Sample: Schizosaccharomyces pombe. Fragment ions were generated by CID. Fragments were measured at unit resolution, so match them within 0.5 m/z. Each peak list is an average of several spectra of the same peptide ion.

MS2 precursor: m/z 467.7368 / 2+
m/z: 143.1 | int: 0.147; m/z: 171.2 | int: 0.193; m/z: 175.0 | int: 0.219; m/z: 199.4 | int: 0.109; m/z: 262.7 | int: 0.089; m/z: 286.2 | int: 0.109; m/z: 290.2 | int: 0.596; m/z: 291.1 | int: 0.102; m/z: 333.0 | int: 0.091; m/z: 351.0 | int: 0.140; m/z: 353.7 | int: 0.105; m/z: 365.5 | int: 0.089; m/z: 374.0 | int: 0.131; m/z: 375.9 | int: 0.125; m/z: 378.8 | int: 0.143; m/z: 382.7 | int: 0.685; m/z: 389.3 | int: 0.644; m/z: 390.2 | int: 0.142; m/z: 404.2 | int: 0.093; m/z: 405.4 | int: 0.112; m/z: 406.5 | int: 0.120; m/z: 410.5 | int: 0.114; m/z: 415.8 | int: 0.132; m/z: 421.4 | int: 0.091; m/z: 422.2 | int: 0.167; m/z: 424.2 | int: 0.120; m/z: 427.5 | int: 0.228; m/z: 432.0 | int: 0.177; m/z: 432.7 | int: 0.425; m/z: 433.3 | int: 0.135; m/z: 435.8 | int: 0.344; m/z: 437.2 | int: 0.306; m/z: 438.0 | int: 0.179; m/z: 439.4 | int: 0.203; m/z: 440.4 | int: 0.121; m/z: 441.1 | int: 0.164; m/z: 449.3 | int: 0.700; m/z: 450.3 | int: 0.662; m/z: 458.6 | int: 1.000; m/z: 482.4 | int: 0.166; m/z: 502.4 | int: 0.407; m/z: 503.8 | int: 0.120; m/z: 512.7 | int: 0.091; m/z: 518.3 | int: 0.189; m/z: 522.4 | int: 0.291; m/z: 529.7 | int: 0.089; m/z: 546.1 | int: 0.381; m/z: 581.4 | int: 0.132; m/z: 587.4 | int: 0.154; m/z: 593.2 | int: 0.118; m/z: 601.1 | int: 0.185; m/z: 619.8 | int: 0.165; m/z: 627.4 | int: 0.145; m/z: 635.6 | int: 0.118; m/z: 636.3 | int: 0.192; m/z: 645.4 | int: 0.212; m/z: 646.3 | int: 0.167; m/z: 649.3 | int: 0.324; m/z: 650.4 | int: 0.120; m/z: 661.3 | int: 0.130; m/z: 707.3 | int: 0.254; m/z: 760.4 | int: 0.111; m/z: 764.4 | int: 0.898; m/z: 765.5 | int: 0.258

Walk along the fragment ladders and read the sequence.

With m/z 467.7368 and charge 2+, the precursor has a neutral mass of 933.459 Da.

y ladder, read from the C-terminal end, beginning with water plus a proton (19.018):
y1 175.0: +156.0 = R
y2 290.2: +115.2 = D
y3 389.3: +99.1 = V
y4 502.4: +113.1 = L/I
y5 649.3: +146.9 = perhaps F, or M(+15.99)
y6 764.4: +115.1 = D
Subtract the last y ion from the whole peptide (MH+): 170.1 = a gap that fits A + V, or G + L/I (order open)

Take a proton (1.007) as the start and read the b series from the N-terminus:
b2 171.2: +170.2 = a gap that fits A + V, or G + L/I (order open)
b3 286.2: +115.0 = D
b4 433.3: +147.1 = perhaps F, or M(+15.99)
b5 546.1: +112.8 = L/I
b6 645.4: +99.3 = V
b7 760.4: +115.0 = D
From: last b ion; to: whole peptide (MH+ - H2O); difference: 156.1 = R

The steps fix [170.2]D[147.1]LVDR, where a mass stands for residues that they leave open. Leu and Ile weigh the same, so both are written L.

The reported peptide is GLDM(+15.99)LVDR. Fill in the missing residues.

GL weighs 170.106, for the gap of 170.2.
M(+15.99) weighs 147.035, for the gap of 147.1.
Whole peptide: calculated 933.459 Da, measured 933.459.

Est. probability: 0.99
Ion assignments:
143.1 a2
171.2 b2
175.0 y1
286.2 b3
290.2 y2
382.7 y6^2
389.3 y3
390.2 y3 13C
433.3 b4
439.4 y7^2
458.6 precursor-18^2
502.4 y4
546.1 b5
627.4 b6-18
645.4 b6
649.3 y5
650.4 y5 13C
760.4 b7
764.4 y6
765.5 y6 13C